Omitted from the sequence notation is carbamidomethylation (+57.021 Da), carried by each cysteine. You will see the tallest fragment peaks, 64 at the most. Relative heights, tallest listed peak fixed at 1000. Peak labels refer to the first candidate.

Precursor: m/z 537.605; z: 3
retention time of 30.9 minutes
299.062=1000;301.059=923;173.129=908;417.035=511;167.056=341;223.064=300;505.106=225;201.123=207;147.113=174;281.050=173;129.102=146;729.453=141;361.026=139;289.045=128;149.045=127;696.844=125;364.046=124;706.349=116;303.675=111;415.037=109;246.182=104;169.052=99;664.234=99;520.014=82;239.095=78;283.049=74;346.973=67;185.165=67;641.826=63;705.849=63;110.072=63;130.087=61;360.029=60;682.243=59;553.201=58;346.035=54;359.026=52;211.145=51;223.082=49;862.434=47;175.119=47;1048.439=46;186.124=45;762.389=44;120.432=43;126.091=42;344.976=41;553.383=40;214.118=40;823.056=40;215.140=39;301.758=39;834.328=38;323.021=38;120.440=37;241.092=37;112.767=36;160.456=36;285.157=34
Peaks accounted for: y1 = 147.11 | y2 = 246.18 | y3²⁺ = 173.13 | y7 = 729.45 | y13²⁺ = 705.85 | y14²⁺ = 762.39 | b2 = 201.12 | y1-H2O = 129.10 | y1-NH3 = 130.09 | y13-H2O²⁺ = 696.84 | imm(H) = 110.07
Sequence: SLEGENHDPLSSVVK
Confidence: high
Theoretical neutral mass: 1609.7948 Da | Intensity explained: 25% | Bonds covered: 6 of 14 | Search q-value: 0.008 | Protein: Nestin (Nes, Q6P5H2) | Location: 977-991 | Species: Mus musculus | Measured neutral mass: 1609.793 Da

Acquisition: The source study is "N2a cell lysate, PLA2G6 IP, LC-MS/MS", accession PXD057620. Organism(s): Mus musculus. N2a lysate (1% NP-40) immunoprecipitated with anti-PLA2G6 or IgG on protein G beads; in-gel trypsin digestion; EASY nLC-1200 with 60 min gradient; Q Exactive HF-X, DDA top-20 HCD; Proteome Discoverer search. Sample conditions: strain: N2a; material: cell lysate; treatment: PLA2G6 antibody pull-down; medium: DMEM with 10% fetal bovine serum; extract: co-immunoprecipitation, in-gel trypsin digest. The proteins were cleaved with trypsin. Fragmentation mode: HCD.